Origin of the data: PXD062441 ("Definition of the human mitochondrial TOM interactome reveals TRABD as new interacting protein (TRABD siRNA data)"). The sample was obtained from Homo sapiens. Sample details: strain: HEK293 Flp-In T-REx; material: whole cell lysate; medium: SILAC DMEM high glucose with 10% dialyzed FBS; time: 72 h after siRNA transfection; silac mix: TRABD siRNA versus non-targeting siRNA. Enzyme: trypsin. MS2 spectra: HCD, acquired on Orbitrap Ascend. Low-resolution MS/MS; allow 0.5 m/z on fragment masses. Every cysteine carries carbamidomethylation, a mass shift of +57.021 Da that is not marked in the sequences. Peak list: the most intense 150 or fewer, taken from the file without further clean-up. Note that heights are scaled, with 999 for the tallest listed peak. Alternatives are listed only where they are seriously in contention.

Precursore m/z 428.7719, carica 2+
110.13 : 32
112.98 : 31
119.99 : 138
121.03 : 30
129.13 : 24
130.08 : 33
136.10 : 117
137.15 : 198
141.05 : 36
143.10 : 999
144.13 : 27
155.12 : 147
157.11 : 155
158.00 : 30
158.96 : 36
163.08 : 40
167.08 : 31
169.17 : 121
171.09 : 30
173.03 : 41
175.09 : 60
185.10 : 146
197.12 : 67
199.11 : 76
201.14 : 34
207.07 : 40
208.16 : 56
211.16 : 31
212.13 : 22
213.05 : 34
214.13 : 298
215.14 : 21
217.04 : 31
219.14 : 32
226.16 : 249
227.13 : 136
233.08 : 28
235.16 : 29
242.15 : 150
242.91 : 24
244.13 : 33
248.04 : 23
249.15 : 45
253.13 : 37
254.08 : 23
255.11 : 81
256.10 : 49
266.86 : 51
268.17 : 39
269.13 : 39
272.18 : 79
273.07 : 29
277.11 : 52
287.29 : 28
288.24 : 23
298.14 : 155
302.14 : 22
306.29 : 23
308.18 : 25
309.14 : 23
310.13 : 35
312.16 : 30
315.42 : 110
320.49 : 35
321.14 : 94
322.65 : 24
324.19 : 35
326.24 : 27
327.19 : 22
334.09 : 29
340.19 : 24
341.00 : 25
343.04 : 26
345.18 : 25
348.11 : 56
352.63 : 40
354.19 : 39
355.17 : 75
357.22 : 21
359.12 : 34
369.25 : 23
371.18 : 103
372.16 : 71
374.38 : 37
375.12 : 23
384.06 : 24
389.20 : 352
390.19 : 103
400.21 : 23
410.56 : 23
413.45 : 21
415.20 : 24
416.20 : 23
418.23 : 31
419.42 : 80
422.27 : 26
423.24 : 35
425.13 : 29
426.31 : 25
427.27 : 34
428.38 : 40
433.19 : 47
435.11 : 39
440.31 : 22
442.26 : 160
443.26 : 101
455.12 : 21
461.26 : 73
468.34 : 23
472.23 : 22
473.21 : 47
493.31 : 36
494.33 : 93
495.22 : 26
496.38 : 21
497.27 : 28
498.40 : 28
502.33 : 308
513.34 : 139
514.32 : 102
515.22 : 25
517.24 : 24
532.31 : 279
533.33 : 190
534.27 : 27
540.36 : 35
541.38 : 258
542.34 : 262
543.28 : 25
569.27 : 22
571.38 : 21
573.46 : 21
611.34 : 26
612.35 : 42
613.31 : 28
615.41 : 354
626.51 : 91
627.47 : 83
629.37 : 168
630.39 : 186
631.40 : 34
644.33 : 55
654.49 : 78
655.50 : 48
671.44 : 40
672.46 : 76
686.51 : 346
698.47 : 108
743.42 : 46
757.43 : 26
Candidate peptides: {"LIQFISK[Label:13C(6)15N(2)]": "70%", "other": "30%"}
Precursor neutral mass: 855.529 Da
Fragment assignments:
- 155.12: y1
- 242.15: y2
- 502.33: y4
- 630.39: y5
- 615.41: b5
- 137.15: y1-H2O
- 119.99: immonium F
- 631.40: y5 M+1